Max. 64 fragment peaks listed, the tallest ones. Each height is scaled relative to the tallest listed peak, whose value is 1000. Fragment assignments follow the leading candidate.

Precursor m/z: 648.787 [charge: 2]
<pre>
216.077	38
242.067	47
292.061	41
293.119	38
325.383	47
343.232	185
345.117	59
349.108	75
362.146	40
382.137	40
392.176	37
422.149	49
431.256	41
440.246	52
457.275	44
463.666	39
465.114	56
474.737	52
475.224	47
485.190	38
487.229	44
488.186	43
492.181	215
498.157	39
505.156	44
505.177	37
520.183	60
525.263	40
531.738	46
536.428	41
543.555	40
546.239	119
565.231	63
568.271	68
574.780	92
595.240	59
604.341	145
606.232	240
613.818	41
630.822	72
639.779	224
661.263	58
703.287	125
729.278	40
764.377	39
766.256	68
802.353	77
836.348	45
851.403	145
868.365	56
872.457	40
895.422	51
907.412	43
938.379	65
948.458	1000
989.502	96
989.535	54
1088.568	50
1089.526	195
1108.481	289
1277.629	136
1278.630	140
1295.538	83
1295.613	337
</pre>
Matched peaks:
y3 +PVK	343.232
y4 +N	457.275
y5 +F	604.341
y6 +C[Carbamidomethyl]	764.377
y7 +S	851.403
y8 +P	948.458
y8²⁺	474.737
y9 +C[Carbamidomethyl]	1108.481
y4-NH3	440.246
y9-NH3²⁺	546.239
prec-H2O²⁺	639.779
int. C[Carbamidomethyl]FN	422.149
int. PSC[Carbamidomethyl]FN	606.232
int. PSC[Carbamidomethyl]FNP	703.287
Plausible peptides:
1. STC[Carbamidomethyl]PSC[Carbamidomethyl]FNPVK (prob. 0.99)
Formula: C54H85N15O18S2
Cleavages seen: 7 of 10
Residues whose order the peaks leave open: S1-T2, P9-K11

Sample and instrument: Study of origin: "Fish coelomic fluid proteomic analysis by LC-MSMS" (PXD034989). enzyme=trypsin. Instrument | timsTOF Pro.